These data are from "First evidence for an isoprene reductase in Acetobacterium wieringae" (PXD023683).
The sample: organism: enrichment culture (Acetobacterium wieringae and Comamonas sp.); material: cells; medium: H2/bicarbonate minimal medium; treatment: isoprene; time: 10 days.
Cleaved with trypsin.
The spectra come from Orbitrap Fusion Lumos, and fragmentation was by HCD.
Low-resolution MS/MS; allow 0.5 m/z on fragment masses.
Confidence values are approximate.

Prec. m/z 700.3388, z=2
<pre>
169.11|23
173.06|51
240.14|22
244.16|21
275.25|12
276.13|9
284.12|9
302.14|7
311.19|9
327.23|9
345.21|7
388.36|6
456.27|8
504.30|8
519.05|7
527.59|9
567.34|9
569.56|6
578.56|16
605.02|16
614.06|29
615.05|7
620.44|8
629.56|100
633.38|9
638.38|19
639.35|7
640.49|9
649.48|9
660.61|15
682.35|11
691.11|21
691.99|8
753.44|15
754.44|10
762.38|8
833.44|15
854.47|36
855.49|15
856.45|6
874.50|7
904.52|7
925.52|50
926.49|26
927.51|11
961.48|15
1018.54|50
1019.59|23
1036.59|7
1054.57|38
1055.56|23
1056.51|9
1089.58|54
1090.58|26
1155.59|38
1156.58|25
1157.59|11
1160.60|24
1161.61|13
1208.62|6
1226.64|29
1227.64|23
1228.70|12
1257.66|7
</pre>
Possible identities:
1. AAPAAGGAVEEAEEK | 0.99
Modified residues: none
Precursor mass error: +0.3 ppm
Intensity explained: 35%
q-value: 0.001
Termini: one end was not made by the enzyme
Explained peaks: 240.14: b3 | 311.19: b4 | 388.36: y3-17 | 567.34: b8 | 629.56: y13^2+ | 638.38: a9 | 833.44: y7 | 904.52: y8 | 961.48: y9 | 1018.54: y10 | 1019.59: y10 13C | 1089.58: y11 | 1090.58: y11 13C | 1160.60: y12 | 1161.61: y12 13C | 1257.66: y13